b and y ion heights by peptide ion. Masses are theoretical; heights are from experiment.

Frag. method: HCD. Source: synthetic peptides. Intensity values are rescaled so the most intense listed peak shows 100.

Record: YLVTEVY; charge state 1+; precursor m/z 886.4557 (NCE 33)
277.155  100 [b2+]
281.150  28 [y2+]
376.223  23 [b3+]
606.313  19 [b5+]
477.271  14 [b4+]
182.081  11 [y1+]
511.240  3 [y4+]
410.192  2 [y3+]
705.382  2 [b6+]

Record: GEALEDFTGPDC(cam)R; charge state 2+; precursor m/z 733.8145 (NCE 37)
335.150  100 [y2+]
187.071  68 [b2+]
258.108  65 [b3+]
604.251  41 [y5+]
852.367  37 [y7+]
705.298  35 [y6+]
967.394  34 [y8+]
1096.436  29 [y9+]
547.229  13 [y4+]
175.119  9 [y1+]
605.264  8 [y10++]
1209.521  6 [y10+]
371.193  3 [b4+]
450.177  3 [y3+]
1280.558  3 [y11+]

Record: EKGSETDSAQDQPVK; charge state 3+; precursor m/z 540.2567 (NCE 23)
714.378  100 [y6+]
586.320  67 [y5+]
343.234  46 [y3+]
147.113  38 [y1+]
785.415  27 [y7+]
747.316  25 [b7+]
357.693  24 [y6++]
417.677  19 [b8++]
834.348  18 [b8+]
436.727  17 [y8++]
872.447  17 [y8+]
393.211  16 [y7++]
638.768  15 [b12++]
736.829  13 [b14++]
453.196  12 [b9++]
471.293  12 [y4+]
517.225  12 [b10++]
905.385  12 [b9+]
574.739  9 [b11++]
632.289  7 [b6+]
531.241  6 [b5+]
687.294  6 [b13++]
987.474  6 [y9+]
374.161  5 [b7++]
494.241  5 [y9++]
246.181  3 [y2+]
544.765  3 [y10++]
681.313  2 [y13++]
1033.443  2 [b10+]
1148.470  2 [b11+]
1276.529  2 [b12+]
258.145  1 [b2+]
293.663  1 [y5++]
316.648  1 [b6++]

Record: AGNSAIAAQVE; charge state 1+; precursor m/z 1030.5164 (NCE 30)
401.178  100 [b5+]
514.262  73 [b6+]
784.395  49 [b9+]
656.336  44 [b8+]
585.299  40 [b7+]
883.463  19 [b10+]
243.109  18 [b3+]

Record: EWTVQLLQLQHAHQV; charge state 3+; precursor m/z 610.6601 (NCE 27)
657.867  100 [y11++]
757.926  76 [y13++]
593.838  65 [y10++]
707.402  46 [y12++]
537.296  35 [y9++]
591.300  13 [y5+]
832.442  12 [y7+]
480.754  11 [y8++]
246.145  10 [y2+]
316.129  10 [b2+]
1073.585  10 [y9+]
719.358  9 [y6+]
960.501  9 [y8+]
383.204  7 [y3+]
416.725  6 [y7++]
454.241  6 [y4+]
417.177  4 [b3+]
118.086  3 [y1+]
1186.669  2 [y10+]

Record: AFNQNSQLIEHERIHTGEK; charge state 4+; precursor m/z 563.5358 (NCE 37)
674.852  100 [y11++]
731.394  100 [y12++]
618.310  74 [y10++]
434.225  71 [y4+]
147.113  63 [y1+]
553.789  57 [y9++]
219.113  48 [b2+]
895.961  47 [y15++]
838.939  33 [y14++]
333.177  31 [y3+]
1106.570  27 [y9+]
1235.613  25 [y10+]
571.283  22 [y5+]
795.423  17 [y13++]
840.469  17 [y7+]
969.511  16 [y8+]
1348.697  13 [y11+]
684.367  12 [y6+]
461.214  10 [b4+]
412.542  8 [y10+++]
485.259  8 [y8++]
1461.781  8 [y12+]

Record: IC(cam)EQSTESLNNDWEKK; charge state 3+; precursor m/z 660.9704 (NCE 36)
933.442  100 [y7+]
1133.559  77 [y9+]
274.122  68 [b2+]
590.330  63 [y4+]
275.208  62 [y2+]
819.400  44 [y6+]
1046.526  37 [y8+]
1262.601  36 [y10+]
147.113  30 [y1+]
705.357  30 [y5+]
1450.681  29 [y12+]
404.250  27 [y3+]
1363.649  25 [y11+]
403.165  17 [b3+]
725.844  15 [y12++]
567.283  14 [y9++]
531.223  11 [b4+]
854.395  11 [y14++]
682.328  10 [y11++]
467.225  7 [y7++]
789.873  7 [y13++]
618.255  4 [b5+]
631.804  4 [y10++]

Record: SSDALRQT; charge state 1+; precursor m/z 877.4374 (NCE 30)
588.346  100 [y5+]
630.321  53 [b6+]
361.135  30 [b4+]
758.379  20 [b7+]
474.219  17 [b5+]
290.098  13 [b3+]
703.373  8 [y6+]
248.124  7 [y2+]

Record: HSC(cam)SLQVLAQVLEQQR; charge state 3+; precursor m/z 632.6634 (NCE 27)
673.363  100 [y5+]
812.372  91 [b7+]
463.232  76 [b8++]
406.690  66 [b7++]
498.750  60 [b9++]
560.279  56 [y4+]
772.431  53 [y6+]
713.304  51 [b6+]
971.527  51 [y8+]
900.490  44 [y7+]
357.155  33 [b6++]
612.314  25 [b11++]
925.456  25 [b8+]
996.493  21 [b9+]
1124.552  19 [b10+]
431.236  18 [y3+]
175.119  13 [y1+]
562.779  10 [b10++]
303.178  9 [y2+]
1084.611  9 [y9+]
337.185  7 [y5++]
386.719  7 [y6++]
585.245  7 [b5+]
472.161  4 [b4+]

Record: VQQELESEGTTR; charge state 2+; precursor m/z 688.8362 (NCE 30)
1149.538  100 [y10+]
779.353  59 [y7+]
892.437  58 [y8+]
650.310  55 [y6+]
228.134  54 [b2+]
1021.480  54 [y9+]
434.236  23 [y4+]
356.193  14 [b3+]
485.235  11 [b4+]
563.278  11 [y5+]
575.273  6 [y10++]
175.119  4 [y1+]
276.167  4 [y2+]
639.302  4 [y11++]
377.214  3 [y3+]
598.320  3 [b5+]
727.362  2 [b6+]

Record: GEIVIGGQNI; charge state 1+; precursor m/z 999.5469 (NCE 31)
300.155  100 [b3+]
399.224  77 [b4+]
601.330  20 [y6+]
246.145  19 [y2+]
512.308  14 [b5+]
488.246  11 [y5+]
187.071  10 [b2+]
569.329  7 [b6+]
374.203  5 [y3+]
626.351  5 [b7+]
700.399  5 [y7+]
754.409  5 [b8+]
431.225  4 [y4+]
132.102  2 [y1+]
868.452  2 [b9+]

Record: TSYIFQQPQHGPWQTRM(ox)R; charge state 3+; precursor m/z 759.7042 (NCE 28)
906.939  100 [y14++]
705.346  59 [y11++]
963.481  38 [y15++]
833.405  35 [y13++]
352.150  25 [b3+]
769.376  25 [y12++]
1045.013  22 [y16++]
465.234  9 [b4+]
189.087  8 [b2+]
524.261  8 [y8++]
612.303  5 [b5+]
592.791  4 [y9++]
1088.529  2 [y17++]
740.361  1 [b6+]
868.420  1 [b7+]